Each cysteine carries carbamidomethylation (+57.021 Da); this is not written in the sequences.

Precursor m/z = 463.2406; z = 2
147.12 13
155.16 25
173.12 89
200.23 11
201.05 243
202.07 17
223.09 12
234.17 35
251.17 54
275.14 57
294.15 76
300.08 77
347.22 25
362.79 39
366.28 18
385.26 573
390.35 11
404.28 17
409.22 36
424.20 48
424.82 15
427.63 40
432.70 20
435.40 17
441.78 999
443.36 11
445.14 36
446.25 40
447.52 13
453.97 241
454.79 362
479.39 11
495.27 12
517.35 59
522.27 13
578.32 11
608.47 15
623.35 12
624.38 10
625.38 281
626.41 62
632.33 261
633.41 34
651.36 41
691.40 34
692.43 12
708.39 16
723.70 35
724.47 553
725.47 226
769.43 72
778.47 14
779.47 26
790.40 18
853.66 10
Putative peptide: [Carbamyl]-LHDLEGAK
ID confidence: 90%
Modified residues: carbamylation on the N-terminus
Chemical formula: C39H64N12O14
Precursor error: +0.2 ppm
Share of listed intensity explained: 33%
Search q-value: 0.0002
Source protein: S-ribosylhomocysteine lyase (luxS, O34667)
Measured neutral mass: 924.467 Da
Annotated peaks: y3 = 275.14, y5 = 517.35, y6 = 632.33, y7 = 769.43, y7 2+ = 385.26, b2 = 294.15, b3 = 409.22, b5 = 651.36, b6 = 708.39, b7 = 779.47, y2-NH3 = 201.05, parent-H2O 2+ = 453.97

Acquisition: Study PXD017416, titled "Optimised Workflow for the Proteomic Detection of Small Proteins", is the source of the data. Sample from Bacillus subtilis subsp. subtilis str. 168. The sample: strain: 168 trp+; material: cells; extract: Lys-C digest; method: LTQ Orbitrap Elite, CID. Tandem mass spectra were obtained by CID. Fragment tolerance: 0.5 m/z.